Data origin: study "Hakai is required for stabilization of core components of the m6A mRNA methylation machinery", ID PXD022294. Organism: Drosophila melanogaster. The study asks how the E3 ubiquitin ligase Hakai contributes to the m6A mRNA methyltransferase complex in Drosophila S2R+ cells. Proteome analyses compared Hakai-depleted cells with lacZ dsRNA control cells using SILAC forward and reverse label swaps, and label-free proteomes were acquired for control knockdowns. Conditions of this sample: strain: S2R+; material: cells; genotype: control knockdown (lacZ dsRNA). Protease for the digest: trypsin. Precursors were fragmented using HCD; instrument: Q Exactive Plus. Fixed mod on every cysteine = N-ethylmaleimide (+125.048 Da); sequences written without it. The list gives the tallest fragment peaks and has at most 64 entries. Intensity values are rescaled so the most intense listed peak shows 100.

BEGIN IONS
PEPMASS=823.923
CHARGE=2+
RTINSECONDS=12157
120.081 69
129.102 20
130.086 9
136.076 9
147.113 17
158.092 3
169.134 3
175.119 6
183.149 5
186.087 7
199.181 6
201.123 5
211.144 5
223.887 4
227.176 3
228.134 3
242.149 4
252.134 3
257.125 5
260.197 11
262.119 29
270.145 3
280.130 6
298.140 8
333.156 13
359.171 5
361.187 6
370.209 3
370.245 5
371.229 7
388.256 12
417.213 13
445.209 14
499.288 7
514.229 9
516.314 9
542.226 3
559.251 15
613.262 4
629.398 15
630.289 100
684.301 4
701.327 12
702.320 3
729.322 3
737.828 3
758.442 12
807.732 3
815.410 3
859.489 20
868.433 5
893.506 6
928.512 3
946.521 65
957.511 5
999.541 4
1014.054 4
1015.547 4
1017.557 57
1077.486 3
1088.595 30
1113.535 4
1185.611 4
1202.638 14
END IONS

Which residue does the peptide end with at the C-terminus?
Lysine, K.

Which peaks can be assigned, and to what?
mz,ion
147.113,y1+
260.197,y2+
388.256,y3+
516.314,y4+
629.398,y5+
758.442,y6+
859.489,y7+
946.521,y8+
1017.557,y9+
1088.595,y10+
1202.638,y11+
298.140,b3+
445.209,b4+
559.251,b5+
630.289,b6+
701.327,b7+
129.102,y1-H2O+
130.086,y1-NH3+
370.245,y3-H2O+
371.229,y3-NH3+
499.288,y4-NH3+
928.512,y8-H2O+
999.541,y9-H2O+
1185.611,y11-NH3+
280.130,b3-H2O+
542.226,b5-NH3+
613.262,b6-NH3+
684.301,b7-NH3+
270.145,a3+
417.213,a4+
815.410,p-NH3++
158.092,internal-NA-CO
186.087,internal-NA
242.149,internal-LQ
257.125,internal-QQ
262.119,internal-FN
333.156,internal-FNA
361.187,internal-VFN
370.209,internal-LQQ
120.081,immonium F

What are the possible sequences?
1. [-17.0265]-QSVFNAASTELQQLK (99%)

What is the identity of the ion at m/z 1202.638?
m/z 1202.638 represents y11+, namely the last 11 residues (NAASTELQQLK), charge 1+.

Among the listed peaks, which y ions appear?
y1, y2, y3, y4, y5, y6, y7, y8, y9, y10 and y11.

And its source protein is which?
Kinesin heavy chain (Khc, P17210), residues 543 to 557.